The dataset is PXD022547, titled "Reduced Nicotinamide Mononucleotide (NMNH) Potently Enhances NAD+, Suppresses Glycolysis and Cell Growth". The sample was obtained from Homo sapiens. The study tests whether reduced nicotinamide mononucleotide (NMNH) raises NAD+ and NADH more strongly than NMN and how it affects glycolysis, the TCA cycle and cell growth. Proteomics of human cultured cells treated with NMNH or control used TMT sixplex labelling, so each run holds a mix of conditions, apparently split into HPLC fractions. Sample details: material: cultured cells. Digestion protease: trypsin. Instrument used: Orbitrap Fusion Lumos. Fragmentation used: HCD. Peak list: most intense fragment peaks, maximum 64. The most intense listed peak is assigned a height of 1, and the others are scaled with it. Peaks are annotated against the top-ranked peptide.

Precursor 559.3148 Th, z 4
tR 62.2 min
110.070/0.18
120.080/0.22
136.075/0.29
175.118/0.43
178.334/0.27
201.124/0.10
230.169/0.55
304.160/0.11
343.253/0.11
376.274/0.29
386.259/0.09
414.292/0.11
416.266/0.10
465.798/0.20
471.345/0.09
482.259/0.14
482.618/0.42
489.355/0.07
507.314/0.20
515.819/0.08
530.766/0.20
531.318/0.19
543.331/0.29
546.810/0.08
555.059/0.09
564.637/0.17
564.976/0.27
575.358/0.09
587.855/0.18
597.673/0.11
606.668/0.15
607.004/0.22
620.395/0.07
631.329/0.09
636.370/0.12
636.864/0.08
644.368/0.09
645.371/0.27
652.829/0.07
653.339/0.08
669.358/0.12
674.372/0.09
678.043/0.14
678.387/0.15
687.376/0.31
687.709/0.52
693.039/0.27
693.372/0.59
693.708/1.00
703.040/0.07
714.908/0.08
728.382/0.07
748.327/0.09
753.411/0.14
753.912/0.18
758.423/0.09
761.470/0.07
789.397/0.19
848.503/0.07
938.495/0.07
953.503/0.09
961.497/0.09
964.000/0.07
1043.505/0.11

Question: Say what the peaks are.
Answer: [(175.118, "y1+ +R"), (304.160, "y2+ +E"), (416.266, "y5++ +GK[TMT6plex]L"), (465.798, "y6++ +V"), (531.318, "y7++ +M"), (587.855, "y8++ +L"), (645.371, "y9++ +D"), (482.618, "y10+++ +R"), (564.637, "y12+++ +MD"), (631.329, "y14+++ +AE"), (343.253, "b1+ +[TMT6plex]-L"), (414.292, "b2+ +A"), (543.331, "b3+ +E"), (674.372, "b4+ +M"), (789.397, "b5+ +D"), (530.766, "b7++ +RD"), (652.829, "b9++ +LM"), (606.668, "b12+++ +VGK[TMT6plex]"), (644.368, "b13+++ +L"), (687.376, "b14+++ +E"), (636.370, "y9-H2O++"), (636.864, "y9-NH3++"), (714.908, "y10-NH3++"), (1043.505, "b7-NH3+"), (555.059, "prec-NH3++++"), (471.345, "K[TMT6plex]L internal"), (230.169, "cleaved tag"), (564.976, "y12+++ M+1"), (607.004, "b12+++ M+1"), (687.709, "b14+++ M+1")]

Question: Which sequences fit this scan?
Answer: [TMT6plex]-LAEMDRDLMVGK[TMT6plex]LER, probability 0.99